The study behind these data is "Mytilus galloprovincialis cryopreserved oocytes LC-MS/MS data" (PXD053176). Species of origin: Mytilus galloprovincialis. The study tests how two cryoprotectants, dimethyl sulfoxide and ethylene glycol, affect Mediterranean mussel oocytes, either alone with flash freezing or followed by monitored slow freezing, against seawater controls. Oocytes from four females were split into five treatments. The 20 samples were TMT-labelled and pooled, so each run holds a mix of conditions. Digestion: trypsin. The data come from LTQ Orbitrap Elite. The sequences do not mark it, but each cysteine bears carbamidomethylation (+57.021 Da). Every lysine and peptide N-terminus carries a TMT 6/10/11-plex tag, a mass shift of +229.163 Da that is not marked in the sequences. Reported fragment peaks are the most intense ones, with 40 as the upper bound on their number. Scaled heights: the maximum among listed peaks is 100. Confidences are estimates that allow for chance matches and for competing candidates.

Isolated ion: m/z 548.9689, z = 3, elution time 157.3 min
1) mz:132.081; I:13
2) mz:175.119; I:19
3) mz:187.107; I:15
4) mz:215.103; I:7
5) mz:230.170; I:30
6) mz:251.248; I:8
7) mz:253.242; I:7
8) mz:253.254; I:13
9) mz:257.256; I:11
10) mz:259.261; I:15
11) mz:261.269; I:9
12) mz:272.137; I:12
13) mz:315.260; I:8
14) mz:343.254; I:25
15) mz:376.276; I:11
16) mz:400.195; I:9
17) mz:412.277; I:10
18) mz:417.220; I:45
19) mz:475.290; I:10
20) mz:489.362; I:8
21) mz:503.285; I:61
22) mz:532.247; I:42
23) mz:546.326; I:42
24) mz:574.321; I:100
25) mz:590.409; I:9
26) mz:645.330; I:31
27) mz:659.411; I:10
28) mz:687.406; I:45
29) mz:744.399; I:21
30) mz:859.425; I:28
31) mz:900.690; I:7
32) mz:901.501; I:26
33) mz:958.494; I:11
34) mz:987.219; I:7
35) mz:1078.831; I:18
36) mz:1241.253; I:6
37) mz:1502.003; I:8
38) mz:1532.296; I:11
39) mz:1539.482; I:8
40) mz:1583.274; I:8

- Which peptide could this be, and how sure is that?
  LCAIVDVIDQNR
P(correct): 99%
Alternatives: none in contention

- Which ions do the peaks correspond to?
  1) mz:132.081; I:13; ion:unassigned
2) mz:175.119; I:19; ion:y1
3) mz:187.107; I:15; ion:int. VD-CO
4) mz:215.103; I:7; ion:int. VD
5) mz:230.170; I:30; ion:tag ion
6) mz:251.248; I:8; ion:unassigned
7) mz:253.242; I:7; ion:unassigned
8) mz:253.254; I:13; ion:unassigned
9) mz:257.256; I:11; ion:unassigned
10) mz:259.261; I:15; ion:unassigned
11) mz:261.269; I:9; ion:unassigned
12) mz:272.137; I:12; ion:y2-NH3
13) mz:315.260; I:8; ion:a1
14) mz:343.254; I:25; ion:b1
15) mz:376.276; I:11; ion:unassigned
16) mz:400.195; I:9; ion:y3-NH3
17) mz:412.277; I:10; ion:unassigned
18) mz:417.220; I:45; ion:y3
19) mz:475.290; I:10; ion:a2
20) mz:489.362; I:8; ion:unassigned
21) mz:503.285; I:61; ion:b2
22) mz:532.247; I:42; ion:y4
23) mz:546.326; I:42; ion:a3
24) mz:574.321; I:100; ion:b3
25) mz:590.409; I:9; ion:unassigned
26) mz:645.330; I:31; ion:y5
27) mz:659.411; I:10; ion:a4
28) mz:687.406; I:45; ion:b4
29) mz:744.399; I:21; ion:y6
30) mz:859.425; I:28; ion:y7
31) mz:900.690; I:7; ion:unassigned
32) mz:901.501; I:26; ion:b6
33) mz:958.494; I:11; ion:y8
34) mz:987.219; I:7; ion:unassigned
35) mz:1078.831; I:18; ion:unassigned
36) mz:1241.253; I:6; ion:unassigned
37) mz:1502.003; I:8; ion:unassigned
38) mz:1532.296; I:11; ion:unassigned
39) mz:1539.482; I:8; ion:unassigned
40) mz:1583.274; I:8; ion:unassigned

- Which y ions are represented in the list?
  y1, y3, y4, y5, y6, y7 and y8.